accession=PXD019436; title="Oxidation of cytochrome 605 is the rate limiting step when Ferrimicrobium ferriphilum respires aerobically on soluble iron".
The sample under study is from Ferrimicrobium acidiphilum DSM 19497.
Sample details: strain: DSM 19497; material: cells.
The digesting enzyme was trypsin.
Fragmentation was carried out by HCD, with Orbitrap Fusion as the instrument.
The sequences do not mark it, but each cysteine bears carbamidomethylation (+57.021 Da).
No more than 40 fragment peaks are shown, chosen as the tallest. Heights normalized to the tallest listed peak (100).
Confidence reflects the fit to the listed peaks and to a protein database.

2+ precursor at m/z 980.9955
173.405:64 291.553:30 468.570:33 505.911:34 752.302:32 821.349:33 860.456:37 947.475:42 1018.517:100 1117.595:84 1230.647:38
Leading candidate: TETEAAQLVASAGIEEVSR
P(correct): 0.90
Mods: none
Precursor mass error: +0.8 ppm
Backbone bonds with an ion: 5 of 18
Protein: Succinate--CoA ligase [ADP-forming] subunit beta (sucC, A0A0D8FTE7)
Protein positions: 148-166
Protein's organism: Ferrimicrobium acidiphilum
Observed mass: 1959.976 Da
Residues the ladder does not order: T1-Q7, A12-R19
Assignments: 860.46 y(8), 947.48 y(9) +S, 1018.52 y(10) +A, 1117.60 y(11) +V, 1230.65 y(12) +L